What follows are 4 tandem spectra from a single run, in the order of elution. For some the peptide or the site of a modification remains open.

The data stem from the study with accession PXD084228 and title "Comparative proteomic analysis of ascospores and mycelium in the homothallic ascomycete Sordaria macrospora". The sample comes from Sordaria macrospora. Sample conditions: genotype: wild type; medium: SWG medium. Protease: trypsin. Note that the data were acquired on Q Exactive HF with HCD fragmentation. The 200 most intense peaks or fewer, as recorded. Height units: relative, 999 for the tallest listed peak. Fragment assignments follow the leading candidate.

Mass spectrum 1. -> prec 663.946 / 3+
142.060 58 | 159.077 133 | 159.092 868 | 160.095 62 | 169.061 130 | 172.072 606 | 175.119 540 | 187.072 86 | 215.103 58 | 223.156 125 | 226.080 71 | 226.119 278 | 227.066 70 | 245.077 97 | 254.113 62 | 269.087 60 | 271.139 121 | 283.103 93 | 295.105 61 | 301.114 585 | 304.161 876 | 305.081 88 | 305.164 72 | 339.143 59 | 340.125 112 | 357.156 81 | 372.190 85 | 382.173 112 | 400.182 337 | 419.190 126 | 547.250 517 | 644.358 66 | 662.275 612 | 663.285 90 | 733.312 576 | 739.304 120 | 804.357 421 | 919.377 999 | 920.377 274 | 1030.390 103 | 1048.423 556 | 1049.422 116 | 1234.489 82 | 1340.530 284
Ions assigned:
mz,ion
175.119,y1 +R
304.161,y2 +E
419.190,y3 +D
547.250,y4 +Q
662.275,y5 +D
733.312,y6 +A
804.357,y7 +A
919.377,y8 +D
1048.423,y9 +E
1234.489,y10 +W
187.072,b2 +(ac)-SG
301.114,b3 +N
400.182,b4 +V
169.061,b2-H2O
283.103,b3-H2O
382.173,b4-H2O
739.304,b7-NH3
159.077,a2
372.190,a4
172.072,int. GN
227.066,int. ED-H2O
245.077,int. ED
271.139,int. GNV
159.092,W immonium
160.095,W immonium isotope
305.164,y2 isotope
920.377,y8 isotope
1049.422,y9 isotope
ID: (ac)-SGNVQNNWEDAADQDER
Match confidence: very strong
Organism: Sordaria macrospora
Observed mass: 1988.816 Da
Residues whose order the peaks leave open: S1-G2, Q5-N7

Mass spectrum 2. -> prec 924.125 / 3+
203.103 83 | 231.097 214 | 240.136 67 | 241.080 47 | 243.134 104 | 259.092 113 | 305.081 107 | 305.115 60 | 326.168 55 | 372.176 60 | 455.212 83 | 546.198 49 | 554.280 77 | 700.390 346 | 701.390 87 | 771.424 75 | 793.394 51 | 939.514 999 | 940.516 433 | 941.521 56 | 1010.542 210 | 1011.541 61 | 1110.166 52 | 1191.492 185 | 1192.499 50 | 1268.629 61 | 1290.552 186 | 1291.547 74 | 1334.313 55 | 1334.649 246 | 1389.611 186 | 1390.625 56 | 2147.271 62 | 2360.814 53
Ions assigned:
mz,ion
700.390,y6
771.424,y7 +A
939.514,y9 +PA
1010.542,y10 +A
1268.629,y12 +EE
231.097,b2 +TE
546.198,b5 +ADE
1191.492,b11
1290.552,b12 +V
1389.611,b13 +V
203.103,a2
241.080,int. EE-H2O
243.134,int. IE
259.092,int. EE
326.168,int. PVE
372.176,int. IEE
455.212,int. PVEE
554.280,int. PVEEV
701.390,y6 isotope
940.516,y9 isotope
941.521,y9 2nd isotope
1011.541,y10 isotope
1192.499,b11 isotope
1291.547,b12 isotope
1390.625,b13 isotope
ID: TEADEATKTEDVVIEEAPAAPVEEVK
Match confidence: strong
Organism: Sordaria macrospora
Observed mass: 2769.353 Da
Residues whose order the peaks leave open: T1-E2, A3-E5, A6-D11, P18-A19, P21-K26

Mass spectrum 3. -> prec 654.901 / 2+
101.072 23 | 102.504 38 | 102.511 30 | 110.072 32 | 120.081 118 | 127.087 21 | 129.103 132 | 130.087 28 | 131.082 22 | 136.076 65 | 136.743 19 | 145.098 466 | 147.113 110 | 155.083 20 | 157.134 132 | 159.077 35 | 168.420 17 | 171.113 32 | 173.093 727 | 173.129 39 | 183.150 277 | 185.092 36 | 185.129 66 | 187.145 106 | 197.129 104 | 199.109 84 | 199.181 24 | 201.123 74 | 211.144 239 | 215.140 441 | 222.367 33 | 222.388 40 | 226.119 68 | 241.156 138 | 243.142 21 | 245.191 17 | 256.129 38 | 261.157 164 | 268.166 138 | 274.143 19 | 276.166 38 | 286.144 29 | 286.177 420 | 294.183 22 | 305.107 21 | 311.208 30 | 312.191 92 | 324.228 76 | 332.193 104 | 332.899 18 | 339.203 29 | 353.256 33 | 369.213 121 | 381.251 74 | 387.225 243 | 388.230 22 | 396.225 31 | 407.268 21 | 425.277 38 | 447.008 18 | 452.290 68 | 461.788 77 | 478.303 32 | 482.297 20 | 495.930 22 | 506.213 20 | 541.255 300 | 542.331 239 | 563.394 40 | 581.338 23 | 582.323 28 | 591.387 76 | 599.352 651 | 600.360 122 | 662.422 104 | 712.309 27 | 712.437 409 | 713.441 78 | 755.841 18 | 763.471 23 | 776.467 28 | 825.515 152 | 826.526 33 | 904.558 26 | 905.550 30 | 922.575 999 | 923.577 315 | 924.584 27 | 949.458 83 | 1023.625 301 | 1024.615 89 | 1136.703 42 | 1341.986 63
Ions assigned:
mz,ion
147.113,y1 +K
261.157,y2 +N
332.193,y3 +A
542.331,y5 +PL
599.352,y6 +G
712.437,y7 +L
825.515,y8 +L
922.575,y9 +P
461.788,y9^2
1023.625,y10 +T
1136.703,y11 +I
173.093,b2 +TA
286.177,b3 +I
387.225,b4 +T
129.103,y1-H2O
130.087,y1-NH3
582.323,y6-NH3
905.550,y9-NH3
155.083,b2-H2O
268.166,b3-H2O
369.213,b4-H2O
145.098,a2
157.134,int. AI-CO
171.113,int. LG
183.150,int. PL-CO
185.129,int. AI
187.145,int. IT-CO
197.129,int. IT-H2O
199.109,int. TP
211.144,int. PL
215.140,int. IT
294.183,int. ITP-H2O
312.191,int. ITP
324.228,int. PLL
339.203,int. GPLA
381.251,int. PLLG
396.225,int. PLAN
425.277,int. ITPL
478.303,int. PLLGP
591.387,int. PLLGPL
388.230,b4 isotope
600.360,y6 isotope
713.441,y7 isotope
923.577,y9 isotope
924.584,y9 2nd isotope
ID: TAITPLLGPLANK
Match confidence: very strong
Organism: Sordaria macrospora
Observed mass: 1307.787 Da
Residues whose order the peaks leave open: T1-A2, P9-L10

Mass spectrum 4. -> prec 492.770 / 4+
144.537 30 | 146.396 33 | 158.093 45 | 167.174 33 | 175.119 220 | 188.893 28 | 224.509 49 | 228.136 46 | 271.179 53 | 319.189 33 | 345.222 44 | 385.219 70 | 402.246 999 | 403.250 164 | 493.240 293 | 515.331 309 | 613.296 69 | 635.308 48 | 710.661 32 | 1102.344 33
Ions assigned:
mz,ion
175.119,y1 +R
345.222,y3 +LG
402.246,y4 +G
515.331,y5 +L
158.093,y1-NH3
385.219,y4-NH3
228.136,int. QV
403.250,y4 isotope
ID: KGGARFFQVGFEELGLGR
Match confidence: weak
Observed mass: 1967.051 Da